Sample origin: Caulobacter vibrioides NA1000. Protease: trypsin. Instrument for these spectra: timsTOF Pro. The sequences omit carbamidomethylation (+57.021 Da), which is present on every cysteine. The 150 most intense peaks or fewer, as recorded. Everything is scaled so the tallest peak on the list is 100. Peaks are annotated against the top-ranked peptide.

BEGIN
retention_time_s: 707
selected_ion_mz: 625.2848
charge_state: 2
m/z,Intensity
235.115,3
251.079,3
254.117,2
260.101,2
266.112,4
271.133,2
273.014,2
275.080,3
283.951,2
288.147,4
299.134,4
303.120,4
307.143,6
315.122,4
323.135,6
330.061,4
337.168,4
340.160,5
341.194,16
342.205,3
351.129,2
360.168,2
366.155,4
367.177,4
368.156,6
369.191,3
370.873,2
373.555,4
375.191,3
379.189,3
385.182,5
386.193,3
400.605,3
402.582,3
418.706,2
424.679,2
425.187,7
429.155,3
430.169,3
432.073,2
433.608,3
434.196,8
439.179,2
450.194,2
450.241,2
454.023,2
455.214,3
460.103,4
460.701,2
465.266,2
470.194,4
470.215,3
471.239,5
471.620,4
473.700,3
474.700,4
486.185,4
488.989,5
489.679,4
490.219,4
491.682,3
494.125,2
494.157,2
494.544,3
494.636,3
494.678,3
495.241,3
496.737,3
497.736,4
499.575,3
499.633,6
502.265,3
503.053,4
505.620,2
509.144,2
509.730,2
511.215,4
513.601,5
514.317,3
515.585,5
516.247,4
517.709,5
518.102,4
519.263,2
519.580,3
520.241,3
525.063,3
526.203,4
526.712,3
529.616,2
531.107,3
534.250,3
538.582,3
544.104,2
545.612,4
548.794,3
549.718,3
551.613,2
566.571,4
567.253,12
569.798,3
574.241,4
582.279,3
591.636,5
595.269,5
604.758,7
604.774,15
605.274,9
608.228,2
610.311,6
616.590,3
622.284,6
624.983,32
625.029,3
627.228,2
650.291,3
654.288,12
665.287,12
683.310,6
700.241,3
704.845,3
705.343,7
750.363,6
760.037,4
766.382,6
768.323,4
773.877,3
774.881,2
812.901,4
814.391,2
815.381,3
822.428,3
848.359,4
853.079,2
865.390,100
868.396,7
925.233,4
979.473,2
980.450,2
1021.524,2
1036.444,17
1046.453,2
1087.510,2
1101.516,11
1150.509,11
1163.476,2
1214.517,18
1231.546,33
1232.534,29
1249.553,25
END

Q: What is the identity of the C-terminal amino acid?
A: Lysine (K)

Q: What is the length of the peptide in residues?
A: The peptide is 11 residues long.

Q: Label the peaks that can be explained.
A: 307.143 y2, 567.253 y4, 654.288 y5, 768.323 y6, 865.390 y7, 490.219 y8^2+, 1036.444 y9, 1150.509 y10, 385.182 b4, 683.310 b7, 848.359 y7-NH3, 424.679 y7-NH3^2+, 509.730 y9-H2O^2+, 254.117 b3-NH3, 367.177 b4-H2O, 368.156 b4-NH3, 665.287 b7-H2O, 1249.553 parent, 299.134 int. PNS

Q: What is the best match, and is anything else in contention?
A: VNGNPNSPYCK - near certain, 99%

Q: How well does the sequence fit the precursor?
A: The calculated m/z comes out at 625.2851, for an error of -0.5 ppm.

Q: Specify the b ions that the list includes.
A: b4 and b7.

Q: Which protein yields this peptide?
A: TonB-dependent receptor (CCNA_02910, A0A0H3CBS1), residues 772 to 782.